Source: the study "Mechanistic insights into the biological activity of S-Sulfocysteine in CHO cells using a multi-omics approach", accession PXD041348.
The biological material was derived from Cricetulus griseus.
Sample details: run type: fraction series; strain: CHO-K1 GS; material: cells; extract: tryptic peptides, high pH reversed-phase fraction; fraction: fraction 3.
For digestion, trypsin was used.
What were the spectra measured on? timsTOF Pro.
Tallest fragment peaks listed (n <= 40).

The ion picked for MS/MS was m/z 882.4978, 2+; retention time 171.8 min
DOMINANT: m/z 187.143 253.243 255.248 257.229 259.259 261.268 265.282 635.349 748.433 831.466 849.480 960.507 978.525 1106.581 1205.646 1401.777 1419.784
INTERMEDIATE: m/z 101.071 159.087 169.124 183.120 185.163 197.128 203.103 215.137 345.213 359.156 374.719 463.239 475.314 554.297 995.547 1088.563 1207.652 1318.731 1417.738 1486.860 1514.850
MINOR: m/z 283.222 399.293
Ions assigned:
mz,ion
345.21,y3 +LVN
475.31,b2 +(+304.21)-VA
635.35,b3 +C(+57.02)
748.43,b4 +I
849.48,b5 +T
978.53,b6 +E
1106.58,b7 +Q
1205.65,b8 +V
1318.73,b9 +L
1419.78,b10 +T
831.47,b5-18
960.51,b6-18
1088.56,b7-18
1401.78,b10-18
1514.85,b11-18
187.14,internal IT-28
197.13,internal IT-18
215.14,internal IT
359.16,internal TEQ
101.07,imm(Q)
Hits:
  (+304.21)-VAC(+57.02)ITEQVLTLVN (99%)
Formula: C71[13C]7H135N17[15N]2O24S | Precursor mass error: -0.7 ppm | Explained intensity: 65% | Protein: Dolichyl-diphosphooligosaccharide--protein glycosyltransferase subunit 1 (Rpn1, G3HID0) | Protein positions: 477-489 | Neutral mass: 1762.981 Da | Specificity: one end was not made by the enzyme